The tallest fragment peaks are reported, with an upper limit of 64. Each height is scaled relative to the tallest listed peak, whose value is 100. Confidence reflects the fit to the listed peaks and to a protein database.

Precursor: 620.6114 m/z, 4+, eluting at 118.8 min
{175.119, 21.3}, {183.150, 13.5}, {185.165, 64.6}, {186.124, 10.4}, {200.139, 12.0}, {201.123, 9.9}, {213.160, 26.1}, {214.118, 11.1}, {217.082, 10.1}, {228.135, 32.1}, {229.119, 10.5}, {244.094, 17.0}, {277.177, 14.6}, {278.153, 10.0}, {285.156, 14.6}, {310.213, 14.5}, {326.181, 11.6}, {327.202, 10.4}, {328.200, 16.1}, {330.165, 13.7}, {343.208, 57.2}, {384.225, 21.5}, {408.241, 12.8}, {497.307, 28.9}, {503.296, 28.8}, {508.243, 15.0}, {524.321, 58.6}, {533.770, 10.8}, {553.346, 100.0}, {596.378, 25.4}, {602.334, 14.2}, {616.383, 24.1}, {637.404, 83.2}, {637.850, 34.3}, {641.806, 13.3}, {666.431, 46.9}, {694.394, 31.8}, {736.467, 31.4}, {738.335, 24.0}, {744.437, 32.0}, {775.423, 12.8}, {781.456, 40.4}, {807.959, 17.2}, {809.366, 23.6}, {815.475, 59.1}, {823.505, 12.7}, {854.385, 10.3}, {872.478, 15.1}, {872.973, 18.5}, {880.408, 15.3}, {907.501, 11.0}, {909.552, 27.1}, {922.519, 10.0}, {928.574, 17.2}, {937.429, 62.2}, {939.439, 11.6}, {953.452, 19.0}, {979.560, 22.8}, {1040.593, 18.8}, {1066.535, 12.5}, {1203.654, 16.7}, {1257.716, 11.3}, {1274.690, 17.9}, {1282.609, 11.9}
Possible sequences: {"KQAPVLVENLLAYMKDLPLPAR": "near certain"}
Formula: C114H191N29O30S
Bonds covered: 16 of 21
Protein: FAD/NAD(P)-binding domain-containing protein (MXAN_0181, Q1DFV9)
Species: Myxococcus xanthus
Observed mass: 2478.416 Da
Order not fixed by the main ion series: K1-A3, P4-V5, P18-L19, P20-A21
Ions assigned: 175.119 -> y1, 343.208 -> y3, 553.346 -> y5, 277.177 -> y5²⁺, 666.431 -> y6, 781.456 -> y7, 909.552 -> y8, 1040.593 -> y9, 1203.654 -> y10, 602.334 -> y10²⁺, 1274.690 -> y11, 637.850 -> y11²⁺, 694.394 -> y12²⁺, 807.959 -> y14²⁺, 872.478 -> y15²⁺, 328.200 -> b3, 524.321 -> b5, 637.404 -> b6, 736.467 -> b7, 979.560 -> b9, 907.501 -> b16²⁺, 326.181 -> y3-NH3, 200.139 -> internal NL-CO, 201.123 -> internal VE-CO, 228.135 -> internal NL, 229.119 -> internal VE, 244.094 -> internal EN, 310.213 -> internal PVL, 872.973 -> y15²⁺+i
Likely co-fragmented peptide: LVGGVAVINVGAATETEMK (3+), giving 213.160 -> b2, 278.153 -> y2, 327.202 -> b4, 497.307 -> b6, 508.243 -> y4, 596.378 -> b7, 738.335 -> y6, 809.366 -> y7, 823.505 -> b9, 880.408 -> y8, 937.429 -> y9

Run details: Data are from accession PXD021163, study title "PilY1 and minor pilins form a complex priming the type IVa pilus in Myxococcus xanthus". The sample was taken from Myxococcus xanthus DK 1622. Recorded for this sample: strain: DK1622 derivative. Proteolytic enzyme: trypsin. The experiment used Q Exactive as its mass spectrometer.